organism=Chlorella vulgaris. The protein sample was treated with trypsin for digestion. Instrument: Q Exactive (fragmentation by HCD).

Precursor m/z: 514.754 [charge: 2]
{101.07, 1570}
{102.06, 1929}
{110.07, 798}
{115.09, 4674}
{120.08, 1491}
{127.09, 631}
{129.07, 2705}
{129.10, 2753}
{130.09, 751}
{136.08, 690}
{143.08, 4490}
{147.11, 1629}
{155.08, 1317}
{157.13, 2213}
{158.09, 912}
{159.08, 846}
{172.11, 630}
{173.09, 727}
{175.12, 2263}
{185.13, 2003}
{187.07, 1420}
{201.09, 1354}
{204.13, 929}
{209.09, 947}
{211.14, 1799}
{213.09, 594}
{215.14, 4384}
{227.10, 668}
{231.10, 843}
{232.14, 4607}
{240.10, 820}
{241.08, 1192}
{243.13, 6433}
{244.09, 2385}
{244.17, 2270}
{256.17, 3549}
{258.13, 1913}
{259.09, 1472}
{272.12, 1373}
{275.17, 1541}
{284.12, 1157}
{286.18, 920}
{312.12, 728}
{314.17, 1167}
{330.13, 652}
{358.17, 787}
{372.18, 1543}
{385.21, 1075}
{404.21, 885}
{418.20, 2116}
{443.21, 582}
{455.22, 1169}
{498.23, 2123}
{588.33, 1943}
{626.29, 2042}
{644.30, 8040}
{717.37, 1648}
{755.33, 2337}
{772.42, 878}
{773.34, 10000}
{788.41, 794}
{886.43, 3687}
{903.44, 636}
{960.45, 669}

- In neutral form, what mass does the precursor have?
  The m/z less the proton mass (1.00728), all multiplied by 2, is 1027.493 Da.

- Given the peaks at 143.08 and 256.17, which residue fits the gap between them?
  The difference is 113.09, which corresponds to leucine or isoleucine (L/I), residue mass 113.08.

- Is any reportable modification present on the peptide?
  None.

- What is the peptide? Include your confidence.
  AALEEPGEGR [99%]

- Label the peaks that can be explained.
  102.06 = immonium E; 115.09 = a(2); 127.09 = int. PG-CO; 143.08 = b(2); 155.08 = int. PG; 157.13 = int. AL-CO; 158.09 = y(1)-NH3; 159.08 = int. GE-CO; 175.12 = y(1); 185.13 = int. AL; 187.07 = int. GE; 209.09 = int. EP-H2O; 215.14 = int. LE-CO; 227.10 = int. EP; 231.10 = int. EE-CO; 232.14 = y(2); 241.08 = int. EE-H2O; 243.13 = int. LE; 244.09 = int. GEG; 256.17 = b(3); 258.13 = y(5)++; 259.09 = int. EE; 284.12 = int. EPG; 314.17 = int. ALE; 372.18 = int. LEE; 385.21 = b(4); 418.20 = y(4); 443.21 = int. ALEE; 498.23 = y(5)-NH3; 626.29 = y(6)-H2O; 644.30 = y(6); 755.33 = y(7)-H2O; 773.34 = y(7); 886.43 = y(8)

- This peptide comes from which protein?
  4-hydroxy-4-methyl-2-oxoglutarate aldolase (D9Q98_005788, A0A9D4TMR5), residues 103 to 112.

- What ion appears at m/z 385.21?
  Assignment for m/z 385.21: b(4), i.e. the first 4 residues (AALE), charge 1+.